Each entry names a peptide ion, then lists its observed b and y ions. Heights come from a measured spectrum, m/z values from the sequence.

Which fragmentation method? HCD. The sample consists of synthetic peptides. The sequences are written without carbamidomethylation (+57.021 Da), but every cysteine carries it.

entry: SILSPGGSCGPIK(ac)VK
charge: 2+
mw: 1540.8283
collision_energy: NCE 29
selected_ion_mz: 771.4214
Mz: [147.113, 201.123, 246.181, 314.207, 401.239, 416.287, 571.305, 614.821, 626.424, 671.363, 683.445, 843.476, 930.508, 987.529, 1044.551, 1141.603, 1228.635, 1341.719]
intensity: [4, 39, 6, 17, 9, 6, 100, 25, 4, 2, 8, 7, 4, 6, 13, 67, 18, 5]
ion: ["y1", "b2", "y2", "b3", "b4", "y3", "y11^2+", "y12^2+", "y5", "y13^2+", "y6", "y7", "y8", "y9", "y10", "y11", "y12", "y13"]

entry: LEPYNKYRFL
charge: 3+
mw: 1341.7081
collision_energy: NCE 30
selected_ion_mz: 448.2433
Mz: [243.134, 279.170, 420.740, 435.271, 502.272, 550.798, 598.335, 606.314, 615.319, 726.430, 840.473, 1003.536]
intensity: [25, 2, 9, 9, 16, 100, 27, 23, 2, 17, 45, 22]
ion: ["b2", "y2", "y6^2+", "y3", "y7^2+", "y8^2+", "y4", "b9^2+", "y9^2+", "y5", "y6", "y7"]

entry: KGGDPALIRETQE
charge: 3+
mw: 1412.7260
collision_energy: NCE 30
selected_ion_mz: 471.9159
Mz: [148.060, 228.116, 263.635, 276.119, 320.177, 358.172, 454.769, 455.225, 519.291, 526.262, 569.814, 586.301, 633.844, 639.346, 662.310, 775.394, 888.479]
intensity: [69, 4, 4, 3, 1, 59, 11, 28, 10, 100, 45, 3, 46, 34, 11, 20, 10]
ion: ["y1", "b5^2+", "b6^2+", "y2", "b7^2+", "b4", "b9^2+", "b5", "b10^2+", "b6", "b11^2+", "y10^2+", "b12^2+", "b7", "y5", "y6", "y7"]

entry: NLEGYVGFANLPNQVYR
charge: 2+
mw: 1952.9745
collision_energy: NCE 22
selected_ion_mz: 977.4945
Mz: [175.119, 228.134, 338.182, 357.177, 414.198, 437.251, 565.309, 577.262, 676.330, 679.352, 689.367, 733.352, 770.899, 776.405, 799.410, 863.931, 880.420, 889.489, 920.473, 951.457, 1003.532, 1065.500, 1074.569, 1178.584, 1221.637, 1278.659, 1377.727, 1517.738, 1540.791, 1597.812, 1616.807, 1726.855, 1779.870]
intensity: [14, 26, 25, 18, 14, 10, 4, 32, 37, 3, 3, 5, 3, 100, 5, 11, 9, 17, 2, 10, 24, 6, 26, 21, 11, 53, 19, 1, 2, 7, 2, 2, 1]
ion: ["y1", "b2", "y2", "b3", "b4", "y3", "y4", "b5", "b6", "y5", "y12^2+", "b7", "y13^2+", "y6", "y14^2+", "y15^2+", "b8", "y7", "y16^2+", "b9", "y8", "b10", "y9", "b11", "y10", "y11", "y12", "b14", "y13", "y14", "b15", "y15", "b16"]